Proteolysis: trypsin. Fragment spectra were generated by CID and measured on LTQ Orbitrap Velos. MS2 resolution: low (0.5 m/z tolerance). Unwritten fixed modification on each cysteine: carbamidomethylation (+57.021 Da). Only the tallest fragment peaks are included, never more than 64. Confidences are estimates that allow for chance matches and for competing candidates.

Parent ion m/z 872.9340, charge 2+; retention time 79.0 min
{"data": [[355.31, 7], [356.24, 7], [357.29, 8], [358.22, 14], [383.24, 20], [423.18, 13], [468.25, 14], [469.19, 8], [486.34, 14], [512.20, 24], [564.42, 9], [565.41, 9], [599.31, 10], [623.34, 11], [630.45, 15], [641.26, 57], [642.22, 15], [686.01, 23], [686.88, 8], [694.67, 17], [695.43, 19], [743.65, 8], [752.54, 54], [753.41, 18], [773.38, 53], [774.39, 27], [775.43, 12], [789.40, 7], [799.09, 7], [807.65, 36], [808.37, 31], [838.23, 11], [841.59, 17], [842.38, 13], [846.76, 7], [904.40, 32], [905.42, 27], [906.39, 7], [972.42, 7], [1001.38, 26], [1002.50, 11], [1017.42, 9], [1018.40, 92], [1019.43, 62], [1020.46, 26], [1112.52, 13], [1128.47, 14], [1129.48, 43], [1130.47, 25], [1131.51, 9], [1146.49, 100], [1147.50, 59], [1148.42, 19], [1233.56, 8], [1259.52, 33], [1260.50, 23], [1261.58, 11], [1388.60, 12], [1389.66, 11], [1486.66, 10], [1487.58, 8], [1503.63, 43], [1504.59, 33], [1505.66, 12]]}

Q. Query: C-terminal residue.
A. Arginine, i.e. R.

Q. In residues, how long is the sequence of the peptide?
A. It has 14 residues.

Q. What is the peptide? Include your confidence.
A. LQDEIQNMK[Label:2H(4)]EEMAR[Label:13C(6)]
Probability: 99%

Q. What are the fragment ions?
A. 383.24: y3, 468.25: b4-H2O, 512.20: y4, 599.31: b5, 630.45: y10^2+, 641.26: y5, 642.22: y5 M+1, 752.54: y12^2+, 773.38: y6, 774.39: y6 M+1, 904.40: y7, 972.42: b8, 1001.38: y8-NH3, 1002.50: y8-NH3 M+1, 1018.40: y8, 1019.43: y8 M+1, 1128.47: y9-H2O, 1129.48: y9-NH3, 1130.47: y9-NH3 M+1, 1146.49: y9, 1147.50: y9 M+1, 1233.56: b10, 1259.52: y10, 1260.50: y10 M+1, 1388.60: y11, 1389.66: y11 M+1, 1486.66: y12-NH3, 1487.58: y12-NH3 M+1, 1503.63: y12, 1504.59: y12 M+1

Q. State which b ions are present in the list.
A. b5, b8 and b10.